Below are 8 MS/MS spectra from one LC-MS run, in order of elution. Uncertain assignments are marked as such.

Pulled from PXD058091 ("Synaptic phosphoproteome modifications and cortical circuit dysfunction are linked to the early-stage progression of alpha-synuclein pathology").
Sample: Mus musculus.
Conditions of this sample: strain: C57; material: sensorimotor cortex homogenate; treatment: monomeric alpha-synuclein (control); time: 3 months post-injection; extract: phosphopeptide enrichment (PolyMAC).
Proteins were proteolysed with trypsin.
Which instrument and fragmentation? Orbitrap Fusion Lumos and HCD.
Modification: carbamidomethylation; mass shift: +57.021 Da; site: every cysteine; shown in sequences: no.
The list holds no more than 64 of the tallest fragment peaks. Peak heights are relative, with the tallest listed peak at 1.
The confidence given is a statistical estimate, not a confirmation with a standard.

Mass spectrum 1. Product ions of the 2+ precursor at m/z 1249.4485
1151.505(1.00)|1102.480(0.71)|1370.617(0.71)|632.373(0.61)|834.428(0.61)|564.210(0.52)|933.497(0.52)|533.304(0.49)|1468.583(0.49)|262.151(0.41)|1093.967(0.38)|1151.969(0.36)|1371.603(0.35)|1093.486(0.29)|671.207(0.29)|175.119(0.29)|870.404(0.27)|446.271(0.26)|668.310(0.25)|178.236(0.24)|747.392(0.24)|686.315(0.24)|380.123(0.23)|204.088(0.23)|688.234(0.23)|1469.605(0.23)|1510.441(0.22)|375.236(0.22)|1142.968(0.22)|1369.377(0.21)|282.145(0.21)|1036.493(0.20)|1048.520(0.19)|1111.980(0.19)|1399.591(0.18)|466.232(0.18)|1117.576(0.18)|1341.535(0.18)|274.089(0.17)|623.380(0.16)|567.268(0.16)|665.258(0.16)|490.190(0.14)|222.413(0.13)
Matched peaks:
m/z 175.119: y1 +R
m/z 262.151: y2 +S
m/z 375.236: y3 +I
m/z 446.271: y4 +A
m/z 533.304: y5 +S
m/z 632.373: y6 +V
m/z 747.392: y7 +D
m/z 834.428: y8 +S
m/z 933.497: y9 +V
m/z 1048.520: y10 +D
m/z 1399.591: y13-H3PO4
m/z 688.234: b7-H2O
Suggested sequence: SCDNASAKS(ph)S(ph)DS(ph)DVSDVSAISR, 0.30; alternatively S(ph)CDNASAKSS(ph)DS(ph)DVSDVSAISR, 0.25; alternatively S(ph)CDNASAKS(ph)SDS(ph)DVSDVSAISR, 0.15; alternatively SCDNAS(ph)AKSS(ph)DS(ph)DVSDVSAISR, 0.10

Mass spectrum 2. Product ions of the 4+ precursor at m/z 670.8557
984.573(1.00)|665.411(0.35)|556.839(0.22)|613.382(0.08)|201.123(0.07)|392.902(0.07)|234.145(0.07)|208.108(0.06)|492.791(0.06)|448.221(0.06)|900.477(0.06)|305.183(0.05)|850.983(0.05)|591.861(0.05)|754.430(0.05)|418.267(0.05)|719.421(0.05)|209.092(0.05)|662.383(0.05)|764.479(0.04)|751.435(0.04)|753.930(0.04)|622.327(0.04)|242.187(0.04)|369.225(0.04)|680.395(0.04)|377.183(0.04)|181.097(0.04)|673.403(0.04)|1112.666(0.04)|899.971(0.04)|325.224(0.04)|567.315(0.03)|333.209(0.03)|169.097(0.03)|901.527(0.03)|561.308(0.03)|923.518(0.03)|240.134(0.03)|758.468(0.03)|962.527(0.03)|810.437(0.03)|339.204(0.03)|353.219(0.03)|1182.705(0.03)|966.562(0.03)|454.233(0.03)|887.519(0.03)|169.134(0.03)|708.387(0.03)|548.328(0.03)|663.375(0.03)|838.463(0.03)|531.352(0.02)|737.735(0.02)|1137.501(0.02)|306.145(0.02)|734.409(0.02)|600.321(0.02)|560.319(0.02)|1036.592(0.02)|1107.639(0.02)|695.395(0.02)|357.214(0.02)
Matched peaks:
m/z 369.225: y3 +PPR
m/z 665.411: y6 +PAK
m/z 333.209: y6(2+)
m/z 764.479: y7 +V
m/z 1182.705: y11
m/z 591.861: y11(2+)
m/z 719.421: y14(2+) +PGT
m/z 899.971: y17(2+) +PPS(ph)
m/z 600.321: y17(3+)
m/z 708.387: y20(3+) +PVK
m/z 662.383: y13-NH3(2+)
m/z 753.930: y15-H3PO4(2+)
m/z 850.983: y17-H3PO4(2+)
m/z 325.224: internal PVK
m/z 754.430: y15-H3PO4(2+) iso1
m/z 900.477: y17(2+) iso1
Suggested sequence: PSQSASPVKPPS(ph)PGTPALHVPAKPPR, 0.90

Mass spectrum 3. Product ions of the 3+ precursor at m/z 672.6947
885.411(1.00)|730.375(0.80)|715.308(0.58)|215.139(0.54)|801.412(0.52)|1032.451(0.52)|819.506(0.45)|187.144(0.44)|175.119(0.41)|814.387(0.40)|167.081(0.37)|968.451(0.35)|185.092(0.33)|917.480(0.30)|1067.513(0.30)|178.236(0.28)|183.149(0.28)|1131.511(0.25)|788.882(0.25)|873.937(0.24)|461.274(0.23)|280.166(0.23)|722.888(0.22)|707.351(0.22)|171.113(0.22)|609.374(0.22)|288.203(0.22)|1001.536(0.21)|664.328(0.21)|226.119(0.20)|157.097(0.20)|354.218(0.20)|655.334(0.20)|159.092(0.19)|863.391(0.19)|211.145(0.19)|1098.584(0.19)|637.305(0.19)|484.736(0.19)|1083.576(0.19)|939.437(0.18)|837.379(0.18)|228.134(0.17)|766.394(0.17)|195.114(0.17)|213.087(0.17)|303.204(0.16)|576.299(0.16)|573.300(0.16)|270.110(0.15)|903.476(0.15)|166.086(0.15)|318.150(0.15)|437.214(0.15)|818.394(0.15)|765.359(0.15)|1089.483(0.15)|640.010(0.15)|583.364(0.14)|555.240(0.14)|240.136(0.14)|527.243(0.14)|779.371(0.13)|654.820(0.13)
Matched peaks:
m/z 303.204: y3 +VGK
m/z 461.274: y5 +AS
m/z 576.299: y6 +D
m/z 730.375: y8 +GP
m/z 801.412: y9 +A
m/z 1001.536: y11 +SL
m/z 1098.584: y12 +P
m/z 707.351: b6
m/z 917.480: b8 +PL
m/z 655.334: y7-H2O
m/z 211.145: b2-NH3
m/z 609.374: b6-H3PO4
m/z 819.506: b8-H3PO4
m/z 1083.576: b10-H2O
m/z 226.119: internal AGP
m/z 270.110: internal GPD
Suggested sequence: VKAQS(ph)LPLPSLAGPDASVGK via the M+1 peak, 0.90

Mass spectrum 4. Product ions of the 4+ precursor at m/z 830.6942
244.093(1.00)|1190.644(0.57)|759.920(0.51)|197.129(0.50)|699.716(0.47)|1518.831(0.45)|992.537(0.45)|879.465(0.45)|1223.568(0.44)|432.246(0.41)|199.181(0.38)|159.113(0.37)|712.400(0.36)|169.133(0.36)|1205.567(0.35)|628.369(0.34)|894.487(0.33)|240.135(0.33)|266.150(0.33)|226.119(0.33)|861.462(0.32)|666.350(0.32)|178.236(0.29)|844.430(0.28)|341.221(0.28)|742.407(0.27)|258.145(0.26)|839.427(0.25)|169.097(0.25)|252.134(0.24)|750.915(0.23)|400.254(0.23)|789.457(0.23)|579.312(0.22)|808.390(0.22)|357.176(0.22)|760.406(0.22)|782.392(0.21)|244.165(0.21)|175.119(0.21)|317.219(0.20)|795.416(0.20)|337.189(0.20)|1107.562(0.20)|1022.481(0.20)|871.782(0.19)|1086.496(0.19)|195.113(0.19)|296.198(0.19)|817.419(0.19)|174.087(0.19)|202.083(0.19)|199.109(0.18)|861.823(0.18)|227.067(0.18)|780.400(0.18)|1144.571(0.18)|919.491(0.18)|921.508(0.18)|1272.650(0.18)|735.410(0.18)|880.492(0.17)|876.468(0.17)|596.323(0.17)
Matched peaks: none made
Suggested sequence: not identified

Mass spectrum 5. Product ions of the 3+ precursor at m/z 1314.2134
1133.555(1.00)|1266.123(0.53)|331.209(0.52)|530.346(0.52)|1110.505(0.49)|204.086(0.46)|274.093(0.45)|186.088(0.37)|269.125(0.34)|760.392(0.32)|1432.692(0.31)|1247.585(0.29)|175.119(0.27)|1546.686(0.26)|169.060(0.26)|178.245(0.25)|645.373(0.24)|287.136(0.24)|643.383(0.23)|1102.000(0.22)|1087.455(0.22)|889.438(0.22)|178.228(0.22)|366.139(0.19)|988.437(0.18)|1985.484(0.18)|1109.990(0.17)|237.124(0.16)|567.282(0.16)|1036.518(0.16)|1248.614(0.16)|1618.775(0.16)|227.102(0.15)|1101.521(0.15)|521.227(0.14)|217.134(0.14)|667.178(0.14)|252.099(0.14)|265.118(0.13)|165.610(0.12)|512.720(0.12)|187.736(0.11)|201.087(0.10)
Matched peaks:
m/z 175.119: y1 +R
m/z 331.209: y3 +GV
m/z 530.346: y5 +AK
m/z 645.373: y6 +D
m/z 760.392: y7 +D
m/z 889.438: y8 +E
m/z 1036.518: y9 +F
m/z 1133.555: y10 +P
m/z 567.282: y10(2+)
m/z 1247.585: y11 +N
m/z 1432.692: y14 +GGA
m/z 1618.775: y16 +AN(deam)
m/z 988.437: y20(2+)
m/z 1110.505: y22(2+) +PF
m/z 186.088: b2 +GQ
m/z 287.136: b3 +T
m/z 521.227: b5 +YA
m/z 1102.000: y22-NH3(2+)
m/z 169.060: b2-NH3
m/z 269.125: b3-H2O
m/z 201.087: internal EA
m/z 237.124: internal TY-CO
m/z 265.118: internal TY
Suggested sequence: GQTYATEWSDDES(ph)GNPFGGNEAN(deam)GGANPFEDDAKGVR, 0.70; alternatively GQTYATEWSDDES(ph)GNPFGGN(deam)EANGGANPFEDDAKGVR, 0.15

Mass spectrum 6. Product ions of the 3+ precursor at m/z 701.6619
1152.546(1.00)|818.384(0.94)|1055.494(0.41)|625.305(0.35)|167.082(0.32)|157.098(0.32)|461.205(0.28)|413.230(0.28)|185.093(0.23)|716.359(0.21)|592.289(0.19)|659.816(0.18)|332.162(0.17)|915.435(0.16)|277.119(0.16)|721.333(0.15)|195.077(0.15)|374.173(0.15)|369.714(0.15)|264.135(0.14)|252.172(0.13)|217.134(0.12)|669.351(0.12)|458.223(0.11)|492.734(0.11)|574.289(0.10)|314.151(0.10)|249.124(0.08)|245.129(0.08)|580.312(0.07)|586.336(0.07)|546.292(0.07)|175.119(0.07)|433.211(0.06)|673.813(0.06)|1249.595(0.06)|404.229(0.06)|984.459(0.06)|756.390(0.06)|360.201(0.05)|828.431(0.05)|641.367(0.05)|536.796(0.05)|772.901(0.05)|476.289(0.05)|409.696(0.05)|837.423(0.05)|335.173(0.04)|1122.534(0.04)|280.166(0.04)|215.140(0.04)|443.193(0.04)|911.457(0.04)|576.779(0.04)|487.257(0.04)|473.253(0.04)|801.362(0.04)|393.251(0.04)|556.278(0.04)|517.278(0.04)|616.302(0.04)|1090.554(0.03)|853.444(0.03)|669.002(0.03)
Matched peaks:
m/z 175.119: y1 +R
m/z 721.333: y11(2+)
m/z 461.205: b4
m/z 574.289: b5 +L
m/z 443.193: b4-H2O
m/z 556.278: b5-H2O
m/z 756.390: b7-H2O
m/z 215.140: a2
m/z 433.211: a4
m/z 546.292: a5
Suggested sequence: ELSMLSLICSCFYPEPR via the M+1 peak, 0.30

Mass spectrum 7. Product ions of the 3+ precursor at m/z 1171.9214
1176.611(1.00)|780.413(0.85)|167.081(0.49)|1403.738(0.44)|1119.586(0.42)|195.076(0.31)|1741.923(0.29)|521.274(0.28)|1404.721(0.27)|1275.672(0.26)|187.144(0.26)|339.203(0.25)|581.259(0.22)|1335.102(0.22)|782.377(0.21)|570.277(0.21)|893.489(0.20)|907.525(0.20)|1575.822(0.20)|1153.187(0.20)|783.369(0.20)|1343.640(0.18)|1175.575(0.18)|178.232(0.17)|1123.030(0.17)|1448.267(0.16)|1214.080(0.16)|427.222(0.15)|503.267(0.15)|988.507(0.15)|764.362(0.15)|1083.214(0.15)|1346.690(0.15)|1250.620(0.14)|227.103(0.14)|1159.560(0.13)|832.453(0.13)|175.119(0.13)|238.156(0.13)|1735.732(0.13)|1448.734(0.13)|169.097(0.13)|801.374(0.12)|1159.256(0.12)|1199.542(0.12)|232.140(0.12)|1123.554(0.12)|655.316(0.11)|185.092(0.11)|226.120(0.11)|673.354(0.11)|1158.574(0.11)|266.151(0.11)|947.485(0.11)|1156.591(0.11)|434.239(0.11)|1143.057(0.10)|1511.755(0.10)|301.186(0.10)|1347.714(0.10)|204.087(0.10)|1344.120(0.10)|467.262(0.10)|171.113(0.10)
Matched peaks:
m/z 175.119: y1 +R
m/z 232.140: y2 +G
m/z 570.277: y6
m/z 780.413: y8 +PL
m/z 893.489: y9 +L
m/z 1119.586: y11 +PE
m/z 1176.611: y12 +G
m/z 1275.672: y13 +V
m/z 1403.738: y15 +GA
m/z 1741.923: y18 +PLQ
m/z 503.267: y10-NH3(2+)
m/z 169.097: b2-H3PO4
m/z 266.151: b3-H3PO4
m/z 434.239: b5-H3PO4
m/z 521.274: b6-H3PO4
m/z 832.453: b9-H3PO4
m/z 947.485: b10-H3PO4
m/z 1175.575: b12-H3PO4
m/z 167.081: internal SP-H2O
m/z 171.113: internal LG
m/z 185.092: internal SP
m/z 227.103: internal PE
m/z 339.203: internal PLQ
m/z 427.222: internal PTLD
m/z 467.262: internal PLQGA
Suggested sequence: VS(ph)PPASPTLDVELGAGEAPLQGAVGPELPLGGSHGR via the M+1 peak, 0.70; alternatively VSPPAS(ph)PTLDVELGAGEAPLQGAVGPELPLGGSHGR via the M+1 peak, 0.20

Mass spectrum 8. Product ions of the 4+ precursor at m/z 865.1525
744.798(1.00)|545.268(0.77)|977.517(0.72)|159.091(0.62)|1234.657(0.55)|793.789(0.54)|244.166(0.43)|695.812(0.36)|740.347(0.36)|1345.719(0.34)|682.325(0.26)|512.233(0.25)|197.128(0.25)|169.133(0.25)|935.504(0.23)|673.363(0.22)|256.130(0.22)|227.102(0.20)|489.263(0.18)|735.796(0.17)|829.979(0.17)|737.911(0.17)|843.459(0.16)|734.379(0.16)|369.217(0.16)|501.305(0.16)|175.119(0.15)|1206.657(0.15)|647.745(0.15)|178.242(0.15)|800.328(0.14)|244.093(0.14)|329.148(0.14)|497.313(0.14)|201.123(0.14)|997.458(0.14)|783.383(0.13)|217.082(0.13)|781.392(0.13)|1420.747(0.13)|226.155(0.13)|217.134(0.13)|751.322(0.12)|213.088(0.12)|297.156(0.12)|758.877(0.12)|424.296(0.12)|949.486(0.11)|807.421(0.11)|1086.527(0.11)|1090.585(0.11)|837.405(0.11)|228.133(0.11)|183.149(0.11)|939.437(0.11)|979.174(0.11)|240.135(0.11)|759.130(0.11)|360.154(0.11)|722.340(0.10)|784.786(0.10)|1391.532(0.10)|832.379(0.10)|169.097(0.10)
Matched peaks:
m/z 175.119: y1 +R
m/z 545.268: y5
m/z 682.325: y6 +H
m/z 781.392: y7 +V
m/z 977.517: y9 +PV
m/z 489.263: y9(2+)
m/z 1090.585: y10 +L
m/z 1345.719: y13 +PSA
m/z 673.363: y13(2+)
m/z 329.148: b4
m/z 360.154: y3-NH3
m/z 256.130: internal PSA
Suggested sequence: AAADPFDTS(ph)S(ph)GS(ph)VQLIAIKPSALPVVHPASDR, 0.30; alternatively AAADPFDT(ph)S(ph)SGS(ph)VQLIAIKPSALPVVHPASDR, 0.20; alternatively AAADPFDT(ph)SS(ph)GS(ph)VQLIAIKPSALPVVHPASDR, 0.20; alternatively AAADPFDT(ph)S(ph)S(ph)GSVQLIAIKPSALPVVHPASDR, 0.15